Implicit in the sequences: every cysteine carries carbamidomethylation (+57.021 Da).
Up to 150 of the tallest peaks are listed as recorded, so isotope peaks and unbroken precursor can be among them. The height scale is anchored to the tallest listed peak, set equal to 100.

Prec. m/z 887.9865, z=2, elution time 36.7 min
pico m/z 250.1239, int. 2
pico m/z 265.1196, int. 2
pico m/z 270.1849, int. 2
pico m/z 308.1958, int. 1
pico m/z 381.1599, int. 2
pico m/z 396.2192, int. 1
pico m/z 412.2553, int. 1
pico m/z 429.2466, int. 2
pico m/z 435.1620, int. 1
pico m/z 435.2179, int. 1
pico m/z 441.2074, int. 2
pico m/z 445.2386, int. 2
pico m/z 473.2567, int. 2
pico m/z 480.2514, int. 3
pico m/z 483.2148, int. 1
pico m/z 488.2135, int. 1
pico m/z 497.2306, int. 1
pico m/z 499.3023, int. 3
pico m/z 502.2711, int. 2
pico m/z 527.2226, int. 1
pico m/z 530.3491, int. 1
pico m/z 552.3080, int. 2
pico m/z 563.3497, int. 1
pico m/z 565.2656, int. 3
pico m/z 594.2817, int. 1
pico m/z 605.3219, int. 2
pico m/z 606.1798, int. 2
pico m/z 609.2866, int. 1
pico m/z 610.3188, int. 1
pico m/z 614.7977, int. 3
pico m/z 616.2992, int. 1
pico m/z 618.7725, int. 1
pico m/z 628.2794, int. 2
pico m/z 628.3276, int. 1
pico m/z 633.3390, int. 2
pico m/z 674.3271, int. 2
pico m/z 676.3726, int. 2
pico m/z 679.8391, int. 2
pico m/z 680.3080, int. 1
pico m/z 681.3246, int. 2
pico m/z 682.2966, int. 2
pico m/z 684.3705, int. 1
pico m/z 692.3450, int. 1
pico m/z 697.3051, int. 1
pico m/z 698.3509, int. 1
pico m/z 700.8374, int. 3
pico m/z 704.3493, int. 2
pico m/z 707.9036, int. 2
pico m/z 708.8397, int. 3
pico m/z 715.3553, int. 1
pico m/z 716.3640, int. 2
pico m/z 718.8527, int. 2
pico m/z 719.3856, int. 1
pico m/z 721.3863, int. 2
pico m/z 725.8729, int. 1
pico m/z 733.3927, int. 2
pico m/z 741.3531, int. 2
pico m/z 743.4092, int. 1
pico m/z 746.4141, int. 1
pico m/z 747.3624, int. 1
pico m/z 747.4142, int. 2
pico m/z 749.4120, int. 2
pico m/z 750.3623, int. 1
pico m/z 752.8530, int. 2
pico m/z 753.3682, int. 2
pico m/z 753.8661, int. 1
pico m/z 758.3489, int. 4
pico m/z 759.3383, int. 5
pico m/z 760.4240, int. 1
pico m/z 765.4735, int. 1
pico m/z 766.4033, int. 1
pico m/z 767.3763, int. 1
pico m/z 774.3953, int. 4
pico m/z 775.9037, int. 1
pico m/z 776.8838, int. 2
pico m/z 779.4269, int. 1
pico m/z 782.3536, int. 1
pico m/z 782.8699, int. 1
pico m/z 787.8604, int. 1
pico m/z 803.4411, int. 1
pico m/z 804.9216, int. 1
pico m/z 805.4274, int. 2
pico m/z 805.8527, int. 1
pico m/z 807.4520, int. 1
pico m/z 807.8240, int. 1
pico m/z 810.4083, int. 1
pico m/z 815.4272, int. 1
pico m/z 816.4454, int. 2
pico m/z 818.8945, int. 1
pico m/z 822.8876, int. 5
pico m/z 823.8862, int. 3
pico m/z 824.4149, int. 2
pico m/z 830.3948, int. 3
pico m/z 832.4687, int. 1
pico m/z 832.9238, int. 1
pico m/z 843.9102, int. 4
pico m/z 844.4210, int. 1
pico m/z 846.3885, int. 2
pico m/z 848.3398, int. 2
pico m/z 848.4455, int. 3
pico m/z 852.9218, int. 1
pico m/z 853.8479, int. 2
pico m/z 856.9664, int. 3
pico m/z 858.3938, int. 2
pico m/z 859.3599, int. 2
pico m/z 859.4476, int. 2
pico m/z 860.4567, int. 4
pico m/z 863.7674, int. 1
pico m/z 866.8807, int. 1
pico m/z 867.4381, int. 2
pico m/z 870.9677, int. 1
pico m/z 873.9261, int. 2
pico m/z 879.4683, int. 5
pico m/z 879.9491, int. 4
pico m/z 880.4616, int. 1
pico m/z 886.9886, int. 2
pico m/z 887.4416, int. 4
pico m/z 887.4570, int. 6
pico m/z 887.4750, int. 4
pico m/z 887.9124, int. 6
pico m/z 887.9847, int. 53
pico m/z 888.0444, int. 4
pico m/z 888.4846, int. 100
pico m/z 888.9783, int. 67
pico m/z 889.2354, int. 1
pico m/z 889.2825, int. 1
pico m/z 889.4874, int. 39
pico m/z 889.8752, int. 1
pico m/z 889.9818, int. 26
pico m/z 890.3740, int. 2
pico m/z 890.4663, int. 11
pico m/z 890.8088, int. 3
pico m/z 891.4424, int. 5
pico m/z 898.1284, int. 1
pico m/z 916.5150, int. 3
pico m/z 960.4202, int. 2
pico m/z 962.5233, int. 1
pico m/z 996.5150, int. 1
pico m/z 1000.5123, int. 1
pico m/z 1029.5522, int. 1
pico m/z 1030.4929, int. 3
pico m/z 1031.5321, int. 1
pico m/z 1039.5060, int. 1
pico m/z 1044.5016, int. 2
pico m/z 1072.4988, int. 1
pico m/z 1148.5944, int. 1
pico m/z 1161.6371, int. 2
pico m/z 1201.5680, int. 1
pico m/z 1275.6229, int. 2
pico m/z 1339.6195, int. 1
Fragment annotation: 616.2992 is b5-NH3, 633.3390 is b5, 746.4141 is b6, 779.4269 is b14 2+, 803.4411 is b7, 815.4272 is y15-NH3 2+, 859.4476 is y8, 879.4683 is precursor-NH3 2+, 887.9847 is precursor 2+, 888.4846 is precursor 2+ M+1, 888.9783 is precursor 2+ M+2, 889.4874 is precursor 2+ M+3, 916.5150 is b8, 1029.5522 is y10
Interpretation: KNLNYIGLGQLDLDAK (prob. 0.90)
Modified residues: none | Formula: C79H131N21O25 | Mass error: -2.3 ppm | Matched intensity: 49% | Bonds covered: 5 of 15 | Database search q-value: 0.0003 | Precursor neutral mass: 1773.958 Da | Residues whose order the peaks leave open: K1-Y5, G9-D14, A15-K16

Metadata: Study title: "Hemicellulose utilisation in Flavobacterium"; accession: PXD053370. Sample species: Flavobacterium sp. F52. The proteins had been digested by trypsin. Instrument = Orbitrap Fusion.